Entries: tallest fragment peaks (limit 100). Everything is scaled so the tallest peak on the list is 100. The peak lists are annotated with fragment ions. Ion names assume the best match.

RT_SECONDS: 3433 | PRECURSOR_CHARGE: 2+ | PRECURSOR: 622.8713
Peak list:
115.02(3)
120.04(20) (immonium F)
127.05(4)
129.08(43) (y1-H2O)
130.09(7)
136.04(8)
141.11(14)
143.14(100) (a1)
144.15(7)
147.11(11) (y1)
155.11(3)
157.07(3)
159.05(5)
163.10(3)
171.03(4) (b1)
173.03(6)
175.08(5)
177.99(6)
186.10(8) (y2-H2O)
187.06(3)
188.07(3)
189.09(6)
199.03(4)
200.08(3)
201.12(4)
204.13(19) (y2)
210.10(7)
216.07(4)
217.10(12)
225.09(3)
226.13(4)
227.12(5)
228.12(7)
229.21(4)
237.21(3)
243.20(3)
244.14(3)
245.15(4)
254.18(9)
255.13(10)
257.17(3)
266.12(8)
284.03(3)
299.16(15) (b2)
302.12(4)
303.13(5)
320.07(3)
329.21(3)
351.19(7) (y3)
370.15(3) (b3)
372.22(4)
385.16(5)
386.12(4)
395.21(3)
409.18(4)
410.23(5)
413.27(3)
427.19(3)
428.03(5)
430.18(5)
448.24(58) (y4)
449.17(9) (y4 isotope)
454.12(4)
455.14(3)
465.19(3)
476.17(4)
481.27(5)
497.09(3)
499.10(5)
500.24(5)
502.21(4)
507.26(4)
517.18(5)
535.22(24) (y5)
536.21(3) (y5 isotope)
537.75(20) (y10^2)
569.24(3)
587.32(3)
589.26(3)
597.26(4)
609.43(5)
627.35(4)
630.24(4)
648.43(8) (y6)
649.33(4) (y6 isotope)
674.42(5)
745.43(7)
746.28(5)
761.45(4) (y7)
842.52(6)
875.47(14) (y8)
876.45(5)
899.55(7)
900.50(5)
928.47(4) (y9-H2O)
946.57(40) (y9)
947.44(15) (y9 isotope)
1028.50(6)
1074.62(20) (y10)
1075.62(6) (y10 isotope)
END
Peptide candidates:
1. [Carbamidomethyl]-IKANLLSPFGK (90%)
PTMs: carbamidomethylation on the N-terminus
Precursor error: -0.7 ppm
Explained intensity: 56%
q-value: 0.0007
Precursor neutral mass: 1243.728 Da
Order not fixed by the main ion series: none

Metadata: The protease here was trypsin. Fragment ions were generated by HCD. MS2 resolution: low (0.5 m/z tolerance).